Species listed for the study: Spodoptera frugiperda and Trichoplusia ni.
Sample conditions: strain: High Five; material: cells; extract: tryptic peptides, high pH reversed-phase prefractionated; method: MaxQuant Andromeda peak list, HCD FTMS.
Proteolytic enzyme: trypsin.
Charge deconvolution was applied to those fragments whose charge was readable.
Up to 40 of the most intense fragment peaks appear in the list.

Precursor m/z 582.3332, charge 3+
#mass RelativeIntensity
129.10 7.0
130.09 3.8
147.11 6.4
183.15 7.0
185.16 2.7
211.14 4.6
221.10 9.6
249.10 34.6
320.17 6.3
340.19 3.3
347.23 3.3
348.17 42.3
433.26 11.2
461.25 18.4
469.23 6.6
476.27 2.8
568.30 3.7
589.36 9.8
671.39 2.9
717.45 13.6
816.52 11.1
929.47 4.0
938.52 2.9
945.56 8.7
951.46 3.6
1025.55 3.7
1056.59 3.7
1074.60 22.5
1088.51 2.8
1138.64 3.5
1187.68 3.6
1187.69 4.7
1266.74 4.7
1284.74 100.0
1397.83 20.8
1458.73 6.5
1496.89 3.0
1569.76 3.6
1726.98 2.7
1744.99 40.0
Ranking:
- [-17.0265]-QHVIPLEEVKLESLK (confidence 0.99)
PTMs: cyclisation to pyroglutamate on the N-terminus; Matched intensity: 92%; Bond coverage: 12 of 14; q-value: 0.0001; Neutral mass: 1743.978 Da; Stretches of unproven order: Q1-H2, S13-L14
Identified fragments: 129.10 y1-H2O, 130.09 y1-NH3, 147.11 y1, 183.15 int(IP-CO), 211.14 int(IP), 221.10 a2, 249.10 b2, 320.17 a3, 340.19 int(PLE), 347.23 y3, 348.17 b3, 433.26 a4, 461.25 b4, 469.23 int(PLEE), 476.27 y4, 568.30 int(PLEEV), 589.36 y5, 671.39 b6, 717.45 y6, 816.52 y7, 929.47 b8, 945.56 y8, 1056.59 y9-H2O, 1074.60 y9, 1187.69 y10, 1266.74 y11-H2O, 1284.74 y11, 1397.83 y12, 1496.89 y13, 1744.99 parent